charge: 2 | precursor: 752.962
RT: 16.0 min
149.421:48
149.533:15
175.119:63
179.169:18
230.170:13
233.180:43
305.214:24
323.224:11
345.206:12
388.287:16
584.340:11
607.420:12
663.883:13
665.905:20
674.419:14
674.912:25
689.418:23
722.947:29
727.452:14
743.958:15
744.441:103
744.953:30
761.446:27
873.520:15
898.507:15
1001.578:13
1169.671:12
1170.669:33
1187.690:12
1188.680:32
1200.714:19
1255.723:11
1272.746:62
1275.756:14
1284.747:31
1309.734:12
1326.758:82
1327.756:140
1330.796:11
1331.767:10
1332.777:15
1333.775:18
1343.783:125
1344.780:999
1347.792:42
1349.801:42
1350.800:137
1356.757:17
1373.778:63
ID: K(tmtpro)AQEHK(tmtpro)R
Confidence: 0.45
Competing matches: (tmtpro)-KAQEHK(tmtpro)R (prob. 0.30)
Measured neutral mass: 1503.909 Da
Ions assigned for the leading candidate:
149.421:48 [?]
149.533:15 [?]
175.119:63 [y1]
179.169:18 [?]
230.170:13 [?]
233.180:43 [?]
305.214:24 [intact tag]
323.224:11 [?]
345.206:12 [?]
388.287:16 [?]
584.340:11 [?]
607.420:12 [y2]
663.883:13 [?]
665.905:20 [b6^2+]
674.419:14 [?]
674.912:25 [?]
689.418:23 [?]
722.947:29 [?]
727.452:14 [y3-17]
743.958:15 [parent-18^2+]
744.441:103 [?]
744.953:30 [?]
761.446:27 [b4]
873.520:15 [y4]
898.507:15 [b5]
1001.578:13 [y5]
1169.671:12 [?]
1170.669:33 [?]
1187.690:12 [?]
1188.680:32 [?]
1200.714:19 [?]
1255.723:11 [?]
1272.746:62 [?]
1275.756:14 [?]
1284.747:31 [?]
1309.734:12 [?]
1326.758:82 [?]
1327.756:140 [?]
1330.796:11 [b6]
1331.767:10 [?]
1332.777:15 [?]
1333.775:18 [?]
1343.783:125 [?]
1344.780:999 [?]
1347.792:42 [?]
1349.801:42 [?]
1350.800:137 [?]
1356.757:17 [?]
1373.778:63 [?]

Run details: The sample was sourced from Homo sapiens. Peptides were produced with trypsin as the protease. The spectra come from Orbitrap Exploris 480, and fragmentation was by HCD.